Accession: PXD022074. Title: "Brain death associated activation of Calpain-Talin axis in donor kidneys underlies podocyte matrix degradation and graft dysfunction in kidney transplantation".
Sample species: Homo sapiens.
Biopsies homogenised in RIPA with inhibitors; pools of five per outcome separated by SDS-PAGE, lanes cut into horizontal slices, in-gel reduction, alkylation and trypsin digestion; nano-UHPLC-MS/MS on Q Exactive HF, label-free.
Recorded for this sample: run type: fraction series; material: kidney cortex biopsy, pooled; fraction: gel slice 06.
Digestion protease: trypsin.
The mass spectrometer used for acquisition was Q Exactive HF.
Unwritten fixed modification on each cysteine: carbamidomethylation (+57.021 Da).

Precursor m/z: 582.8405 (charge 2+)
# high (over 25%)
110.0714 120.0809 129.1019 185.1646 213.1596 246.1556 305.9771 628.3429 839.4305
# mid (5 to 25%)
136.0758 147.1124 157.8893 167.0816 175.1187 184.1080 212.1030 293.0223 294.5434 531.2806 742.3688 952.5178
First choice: LVLPNPGLDAR
Match confidence: 0.99
Lower-ranked matches: none
Chemical formula: C52H89N15O15
Monoisotopic mass: 1163.6663 Da
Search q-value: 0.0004
Taxon: Homo sapiens
Residues whose order the peaks leave open: L1-V2, P4-N5, P6-D9
Peak annotations:
y1	175.1187
int(PN-CO)	184.1080
a2	185.1646
int(PN)	212.1030
b2	213.1596
y2	246.1556
y6	628.3429
y8	839.4305
y9	952.5178